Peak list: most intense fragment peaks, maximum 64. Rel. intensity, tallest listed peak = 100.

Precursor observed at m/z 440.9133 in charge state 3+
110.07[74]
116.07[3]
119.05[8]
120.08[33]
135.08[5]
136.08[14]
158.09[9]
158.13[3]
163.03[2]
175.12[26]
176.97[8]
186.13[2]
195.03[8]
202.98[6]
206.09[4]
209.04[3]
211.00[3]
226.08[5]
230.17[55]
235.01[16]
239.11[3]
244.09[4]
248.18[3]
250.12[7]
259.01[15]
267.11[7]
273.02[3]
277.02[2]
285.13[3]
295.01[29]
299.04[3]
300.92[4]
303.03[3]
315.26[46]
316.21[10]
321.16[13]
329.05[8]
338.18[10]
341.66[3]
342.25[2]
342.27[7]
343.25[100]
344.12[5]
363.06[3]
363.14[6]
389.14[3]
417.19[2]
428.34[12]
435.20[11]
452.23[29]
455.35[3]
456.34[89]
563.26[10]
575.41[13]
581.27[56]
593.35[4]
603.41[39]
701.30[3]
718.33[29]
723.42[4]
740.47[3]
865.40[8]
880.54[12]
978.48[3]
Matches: {"[+229.1629]-IIFHENYR": "99%"}
Modified residues: a TMT 6/10/11-plex tag on the N-terminus
Theoretical neutral mass: 1319.7189 Da
Precursor mass error: -0.6 ppm
Share of listed intensity explained: 77%
Protein: 3'-5' exoribonuclease HELZ2 (Helz2, E9QAM5)
Taxon: Mus musculus
Measured neutral mass: 1319.718 Da
Order not shown by the fragments: none
Annotation: 110.07 = H immonium, 120.08 = F immonium, 136.08 = Y immonium, 158.09 = y1-NH3, 175.12 = y1, 226.08 = int(EN-H2O), 230.17 = whole tag, 239.11 = int(HE-CO), 244.09 = int(EN), 267.11 = int(HE), 285.13 = int(FH), 315.26 = a1, 321.16 = y2-NH3, 338.18 = y2, 343.25 = b1, 428.34 = a2, 435.20 = y3-NH3, 452.23 = y3, 456.34 = b2, 563.26 = y4-H2O, 575.41 = a3, 581.27 = y4, 603.41 = b3, 701.30 = y5-NH3, 718.33 = y5, 740.47 = b4, 865.40 = y6, 978.48 = y7

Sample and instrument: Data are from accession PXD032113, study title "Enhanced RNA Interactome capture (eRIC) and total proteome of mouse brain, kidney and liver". The sample material stems from Mus musculus. Ex vivo enhanced RNA interactome capture (eRIC) was used to define the RNA-bound proteomes of mouse brain, kidney and liver, comparing UV-crosslinked organ cryosections with non-crosslinked controls and with the total proteome input. The sample: strain: C57BL/6J; genotype: wild type. enzyme=trypsin. Instrument: Orbitrap Fusion Lumos.